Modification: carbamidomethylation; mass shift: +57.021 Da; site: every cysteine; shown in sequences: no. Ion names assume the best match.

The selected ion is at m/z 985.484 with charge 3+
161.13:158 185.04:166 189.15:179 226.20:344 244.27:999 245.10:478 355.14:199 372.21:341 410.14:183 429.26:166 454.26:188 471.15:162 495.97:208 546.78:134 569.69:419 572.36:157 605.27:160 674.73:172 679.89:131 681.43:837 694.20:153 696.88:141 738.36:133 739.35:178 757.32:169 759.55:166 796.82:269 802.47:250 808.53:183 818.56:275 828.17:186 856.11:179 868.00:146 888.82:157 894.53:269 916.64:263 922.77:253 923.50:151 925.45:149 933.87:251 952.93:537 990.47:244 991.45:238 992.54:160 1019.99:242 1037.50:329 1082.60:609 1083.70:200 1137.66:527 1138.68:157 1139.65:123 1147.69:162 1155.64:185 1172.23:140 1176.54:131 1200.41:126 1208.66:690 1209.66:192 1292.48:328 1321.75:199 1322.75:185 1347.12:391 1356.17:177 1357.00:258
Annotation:
| m/z | ion |
|---|---|
| 161.13 | a2+ |
| 189.15 | b2+ |
| 226.20 | y2-H2O+ |
| 244.27 | y2+ |
| 372.21 | y3+ |
| 495.97 | y9++ |
| 569.69 | y10++ |
| 681.43 | y6+ |
| 802.47 | b8+ |
| 808.53 | b16-H2O++ |
| 818.56 | y7+ |
| 922.77 | y18-H3PO4++ or y26+++ |
| 952.93 | precursor-H3PO4+++ |
| 990.47 | y9+ |
| 1082.60 | b11-H3PO4+ |
| 1083.70 | b11-H3PO4+ M+1 |
| 1137.66 | y10+ |
| 1138.68 | y10+ M+1 |
| 1208.66 | y11+ |
| 1209.66 | y11+ M+1 |
| 1292.48 | b25++ |
| 1321.75 | y12+ |
| 1322.75 | y12+ M+1 |
| 1347.12 | b26-H2O++ |
| 1356.17 | b26++ |
Ranked matches:
1) STPSSSVRPNS(ph)PSPTALAFGDHPIVQPK (55%)
2) STPSSSVRPNSPS(ph)PTALAFGDHPIVQPK (35%)
3) STPSSSVRPNSPSPT(ph)ALAFGDHPIVQPK (5%)
The peaks do not settle the modification site.
Protein's organism: Homo sapiens

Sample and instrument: Sample origin: Homo sapiens. Sample conditions: strain: HEK293T; material: cells; treatment: tandem affinity purification with SFB-TLK1 bait; extract: streptavidin and S-protein affinity purified complexes. Protease used: trypsin. Source instrument: Orbitrap Fusion Lumos. Low-resolution MS/MS; allow 0.5 m/z on fragment masses.